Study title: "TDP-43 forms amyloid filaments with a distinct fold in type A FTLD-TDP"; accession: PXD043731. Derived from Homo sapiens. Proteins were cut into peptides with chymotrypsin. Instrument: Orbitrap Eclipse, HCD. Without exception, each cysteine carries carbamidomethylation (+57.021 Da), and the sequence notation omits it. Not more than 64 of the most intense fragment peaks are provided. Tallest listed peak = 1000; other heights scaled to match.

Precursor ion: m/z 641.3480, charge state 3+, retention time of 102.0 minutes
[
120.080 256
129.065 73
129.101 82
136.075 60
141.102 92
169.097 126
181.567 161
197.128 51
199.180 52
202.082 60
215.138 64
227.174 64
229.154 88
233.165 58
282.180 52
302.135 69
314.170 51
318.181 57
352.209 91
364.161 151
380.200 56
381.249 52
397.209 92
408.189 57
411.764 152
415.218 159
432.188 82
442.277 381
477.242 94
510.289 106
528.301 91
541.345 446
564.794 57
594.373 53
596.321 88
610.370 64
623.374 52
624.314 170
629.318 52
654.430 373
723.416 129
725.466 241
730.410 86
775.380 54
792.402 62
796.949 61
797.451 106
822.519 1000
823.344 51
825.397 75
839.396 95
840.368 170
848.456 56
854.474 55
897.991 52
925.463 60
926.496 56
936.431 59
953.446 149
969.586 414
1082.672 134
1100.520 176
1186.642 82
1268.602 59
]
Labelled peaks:
120.080,immonium F
129.065,b2
141.102,int PA-CO
169.097,int PA
202.082,int SN
229.154,y2
282.180,int PAL
364.161,int PEH
381.249,int PALV
411.764,y8(2+)
442.277,y4
477.242,int PEHI
541.345,y5
594.373,int PALVGR
610.370,y11(2+)
624.314,int PEHIF
654.430,y6
723.416,y13(2+)
725.466,y7
796.949,y14(2+)
797.451,y14(2+)+i
822.519,y8
823.344,b8-NH3
840.368,b8
953.446,b9
969.586,y9
1082.672,y10
1100.520,b10
1268.602,b12
Rank 1: AGSNFPEHIFPALVGRPI
Estimated probability: 0.99
Runners-up: none
Modifications: none | Elemental formula: C90H136N24O23 | Mass error: +0.6 ppm | Matched intensity: 68% | Protein's organism: Homo sapiens | Precursor neutral mass: 1921.022 Da | Termini: one end was not made by the enzyme | Order taken from the database: A1-G2, S3-N4, P6-E7, G15-R16, P17-I18